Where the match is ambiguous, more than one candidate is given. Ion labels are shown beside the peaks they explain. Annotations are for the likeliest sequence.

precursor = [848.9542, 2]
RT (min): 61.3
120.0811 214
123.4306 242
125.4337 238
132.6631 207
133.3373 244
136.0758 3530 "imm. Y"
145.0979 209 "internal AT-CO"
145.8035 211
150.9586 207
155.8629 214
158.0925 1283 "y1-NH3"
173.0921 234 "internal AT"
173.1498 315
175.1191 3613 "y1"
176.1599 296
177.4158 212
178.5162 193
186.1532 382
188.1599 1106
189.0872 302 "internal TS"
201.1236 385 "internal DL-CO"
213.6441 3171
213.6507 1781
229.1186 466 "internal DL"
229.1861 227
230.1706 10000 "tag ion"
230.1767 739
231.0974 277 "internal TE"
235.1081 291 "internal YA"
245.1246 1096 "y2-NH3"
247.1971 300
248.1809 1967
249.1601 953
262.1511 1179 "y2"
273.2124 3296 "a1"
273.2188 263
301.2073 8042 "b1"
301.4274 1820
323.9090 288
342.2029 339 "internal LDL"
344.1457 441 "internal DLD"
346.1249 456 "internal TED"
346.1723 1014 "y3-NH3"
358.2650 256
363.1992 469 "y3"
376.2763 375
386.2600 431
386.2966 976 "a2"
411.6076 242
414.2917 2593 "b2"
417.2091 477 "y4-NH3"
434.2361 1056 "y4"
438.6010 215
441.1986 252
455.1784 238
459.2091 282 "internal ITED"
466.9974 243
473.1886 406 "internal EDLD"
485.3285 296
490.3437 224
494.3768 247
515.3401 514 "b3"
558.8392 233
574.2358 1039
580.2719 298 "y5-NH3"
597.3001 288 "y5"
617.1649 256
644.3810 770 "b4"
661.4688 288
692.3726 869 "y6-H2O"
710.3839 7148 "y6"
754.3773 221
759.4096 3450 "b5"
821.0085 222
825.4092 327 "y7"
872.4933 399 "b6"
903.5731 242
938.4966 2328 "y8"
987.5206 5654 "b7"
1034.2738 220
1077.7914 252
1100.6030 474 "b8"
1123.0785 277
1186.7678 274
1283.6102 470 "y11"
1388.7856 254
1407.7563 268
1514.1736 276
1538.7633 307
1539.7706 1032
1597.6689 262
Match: [+229.1629]-AITEDLDLYATSR (99%)
PTMs: a TMT 6/10/11-plex tag on the N-terminus | Theoretical neutral mass: 1695.8882 Da | Precursor error: +3.3 ppm | Explained intensity: 73% | Cleavages seen: 12 of 12 | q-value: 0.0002 | From protein: Calcium uptake protein 3, mitochondrial (Micu3, Q9CTY5) | Residues: 126-138 | Neutral mass: 1695.894 Da | Stretches of unproven order: none

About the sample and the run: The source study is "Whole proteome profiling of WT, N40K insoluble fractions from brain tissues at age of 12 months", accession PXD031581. Source species: Mus musculus. The sample: run type: fraction series; material: hippocampus; time: 12 months of age; extract: RIPA-insoluble fraction (8 M urea, 2% SDS); tmt mix: wild type and N40K transgenic; fraction: 36. The enzyme used for digestion was trypsin. The spectra come from Q Exactive HF, and fragmentation was by HCD.